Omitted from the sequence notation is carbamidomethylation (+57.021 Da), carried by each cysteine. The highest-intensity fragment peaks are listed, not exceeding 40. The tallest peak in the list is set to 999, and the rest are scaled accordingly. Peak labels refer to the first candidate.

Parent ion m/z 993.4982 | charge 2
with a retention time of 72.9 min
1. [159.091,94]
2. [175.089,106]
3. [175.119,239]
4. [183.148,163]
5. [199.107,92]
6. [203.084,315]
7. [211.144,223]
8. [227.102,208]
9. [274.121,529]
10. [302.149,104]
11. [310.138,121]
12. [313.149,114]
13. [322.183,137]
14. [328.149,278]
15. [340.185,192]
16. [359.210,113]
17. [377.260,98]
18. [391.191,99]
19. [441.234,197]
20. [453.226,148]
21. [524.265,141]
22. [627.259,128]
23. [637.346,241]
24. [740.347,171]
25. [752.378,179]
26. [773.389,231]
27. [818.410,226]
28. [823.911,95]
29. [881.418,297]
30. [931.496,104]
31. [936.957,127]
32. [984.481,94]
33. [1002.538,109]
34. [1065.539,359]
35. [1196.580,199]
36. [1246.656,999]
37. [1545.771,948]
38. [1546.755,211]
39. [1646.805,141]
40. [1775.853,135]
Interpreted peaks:
y1 +R: 175.119
y3 +TD: 391.191
y6 +WQI: 818.410
y7 +I: 931.496
y8 +A: 1002.538
y10 +PF: 1246.656
y13 +PSD: 1545.771
y13²⁺: 773.389
y14 +T: 1646.805
y14²⁺: 823.911
y15 +E: 1775.853
y16²⁺ +P: 936.957
b2 +LP: 211.144
b3 +E: 340.185
b4 +T: 441.234
b7 +PSD: 740.347
a2: 183.148
internal TP: 199.107
internal PE: 227.102
internal PET-H2O: 310.138
internal PET: 328.149
internal PETPSD: 627.259
Imm-W: 159.091
Sequence: LPETPSDPFAIWQITDR
Estimated probability: 0.99
Other candidates: none found
Modified residues: none; Elemental formula: C91H136N22O28; Calculated monoisotopic mass: 1984.9894 Da; Error: -3.8 ppm; Explained intensity: 61%; Backbone bonds with an ion: 10 of 16; From protein: Collagen alpha-1(XII) chain (COL12A1, Q99715); Protein positions: 2586-2602; Neutral mass: 1984.982 Da; Residues the ladder does not order: P5-D7, P8-F9, W12-I14, T15-D16

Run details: The sample comes from Homo sapiens. Sample conditions: run type: fraction series; material: primary fibroblasts, quiescent; genotype: mixed 1:1: Atg5 knockout and wild type with vector; method: SILAC 13C6 Arg/Lys heavy (wild type) vs light (Atg5-/-), high-pH fractionation, Q Exactive; silac mix: heavy wild type plus vector, light Atg5-/-; fraction: fraction 6. The method of fragmentation was HCD.